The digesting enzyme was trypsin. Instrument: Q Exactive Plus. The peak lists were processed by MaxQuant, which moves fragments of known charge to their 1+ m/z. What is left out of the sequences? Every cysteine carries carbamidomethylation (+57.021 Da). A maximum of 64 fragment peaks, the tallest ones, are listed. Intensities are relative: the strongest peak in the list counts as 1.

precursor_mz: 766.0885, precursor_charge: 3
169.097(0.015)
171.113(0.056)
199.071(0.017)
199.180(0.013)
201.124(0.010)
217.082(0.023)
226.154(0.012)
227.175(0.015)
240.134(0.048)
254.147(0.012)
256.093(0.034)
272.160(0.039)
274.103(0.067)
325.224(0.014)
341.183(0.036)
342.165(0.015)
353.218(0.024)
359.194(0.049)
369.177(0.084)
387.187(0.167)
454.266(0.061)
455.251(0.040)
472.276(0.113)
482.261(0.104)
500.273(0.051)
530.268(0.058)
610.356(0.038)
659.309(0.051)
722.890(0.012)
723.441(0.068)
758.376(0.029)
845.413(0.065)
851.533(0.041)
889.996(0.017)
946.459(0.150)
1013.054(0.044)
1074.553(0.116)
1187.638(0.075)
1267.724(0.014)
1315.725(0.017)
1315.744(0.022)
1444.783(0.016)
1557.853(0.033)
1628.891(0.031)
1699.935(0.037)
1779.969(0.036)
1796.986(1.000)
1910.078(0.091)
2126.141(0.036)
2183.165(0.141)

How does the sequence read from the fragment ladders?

The precursor has m/z 766.0885 and charge 3+, which gives a neutral mass of 2295.244 Da.

The y-ion series, read from the C-terminus, with a start of 19.018 (water plus a proton):
y(n) 530.268: +511.250 = a gap, left open
y(n) 659.309: +129.041 = E
y(n) 758.376: +99.067 = V
y(n) 845.413: +87.037 = S
y(n) 946.459: +101.046 = T
y(n) 1074.553: +128.094 = K
y(n) 1187.638: +113.085 = L/I
y(n) 1315.725: +128.087 = K
y(n) 1444.783: +129.058 = E
y(n) 1557.853: +113.070 = L/I
y(n) 1628.891: +71.038 = A
y(n) 1699.935: +71.044 = A
y(n) 1796.986: +97.051 = P
y(n) 1910.078: +113.092 = L/I
y(n) 2126.141: +216.063 = possibly D + T, or E + S (order not shown)
y(n) 2183.165: +57.024 = G
Delta mass, final y ion to intact peptide (MH+): 113.09 = L/I

With a proton (1.007) as the starting point, the b ladder from the N-terminus reads:
b2 171.113: +170.106 = possibly A + V, or G + L/I (order not shown)
b3 272.160: +101.047 = T
b4 387.187: +115.027 = D
b5 500.273: +113.086 = L/I

Combined: LGTDLPAALEKLKTSVE(511.250 Da). These steps give only the mass of each gap. L stands for leucine or isoleucine, which have the same mass.

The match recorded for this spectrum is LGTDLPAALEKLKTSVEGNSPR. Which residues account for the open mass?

GNSPR weighs 511.250, for the gap of 511.250.
Whole peptide: calculated 2295.243 Da, measured 2295.244.

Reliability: 0.99
Fragment assignments:
y17	1796.986
b4	387.187
y9	946.459
y21	2183.165
y10	1074.553
a5	472.276
b5-H2O	482.261
y18	1910.078
b4-H2O	369.177
y11	1187.638
int. GTD	274.103
y8	845.413
y5	530.268
b2	171.113
b5	500.273
y6	659.309
a4	359.194
int. PAA	240.134
b20 2+	1013.054
b3	272.160
int. PAALEK	610.356
y16	1699.935
y20	2126.141
y17-NH3	1779.969
int. GTD-H2O	256.093
y14	1557.853
y15	1628.891
y7	758.376
int. LPAA	353.218
int. TD	217.082
int. TD-H2O	199.071
y17-H2O 2+	889.996
y12	1315.725
y13	1444.783
int. PA	169.097
y13 2+	722.890
b3-H2O	254.147